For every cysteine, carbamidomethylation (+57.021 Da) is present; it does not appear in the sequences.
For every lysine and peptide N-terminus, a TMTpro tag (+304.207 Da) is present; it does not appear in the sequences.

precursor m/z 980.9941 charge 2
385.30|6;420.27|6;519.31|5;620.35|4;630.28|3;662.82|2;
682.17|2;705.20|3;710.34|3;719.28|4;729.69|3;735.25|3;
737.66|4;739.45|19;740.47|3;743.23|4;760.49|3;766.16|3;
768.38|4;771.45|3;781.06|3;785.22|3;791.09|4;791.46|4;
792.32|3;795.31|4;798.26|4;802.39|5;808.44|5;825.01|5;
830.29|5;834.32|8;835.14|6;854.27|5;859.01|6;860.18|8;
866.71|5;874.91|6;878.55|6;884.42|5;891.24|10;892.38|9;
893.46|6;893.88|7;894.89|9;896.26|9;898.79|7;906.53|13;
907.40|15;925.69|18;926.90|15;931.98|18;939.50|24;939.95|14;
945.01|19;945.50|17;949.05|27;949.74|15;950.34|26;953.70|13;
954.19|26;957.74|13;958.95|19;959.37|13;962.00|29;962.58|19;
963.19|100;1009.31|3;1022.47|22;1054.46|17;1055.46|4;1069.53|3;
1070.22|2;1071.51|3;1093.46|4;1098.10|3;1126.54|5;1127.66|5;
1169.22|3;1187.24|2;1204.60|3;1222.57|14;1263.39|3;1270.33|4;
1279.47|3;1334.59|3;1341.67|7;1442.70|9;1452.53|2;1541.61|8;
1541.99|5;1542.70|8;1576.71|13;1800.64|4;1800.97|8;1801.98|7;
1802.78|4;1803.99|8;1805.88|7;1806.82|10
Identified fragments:
y9	939.50
b7	1022.47
y7	739.45
y10	1054.46
b6	907.40
b9	1222.57
b13	1576.71
y14	1442.70
y15	1541.61
y13	1341.67
b1	420.27
y3	385.30
b2	519.31
b3	620.35
b8	1093.46
y10 M+1	1055.46
b10	1279.47
y7 M+1	740.47
b9-H2O	1204.60
y15 2+	771.45
Best hit: DVTATDDAEGPAELPR 0.99
Calculated mass: 1959.9710 Da | Share of listed intensity explained: 21% | Backbone bonds with an ion: 9 of 15 | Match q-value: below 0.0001 | From protein: histidine kinase (KY5_1134c, A0A291Q3G5) | Protein positions: 891-906 | Taxon: Streptomyces formicae | Measured neutral mass: 1959.974 Da

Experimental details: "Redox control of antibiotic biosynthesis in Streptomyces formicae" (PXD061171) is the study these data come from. Sample organism: Streptomyces formicae. Conditions of this sample: material: whole-cell biomass; medium: SFM agar; time: 5 days growth. Cleavage enzyme: trypsin. Instrument and fragmentation method: Orbitrap Eclipse, CID. Fragment m/z values are accurate only to about 0.5.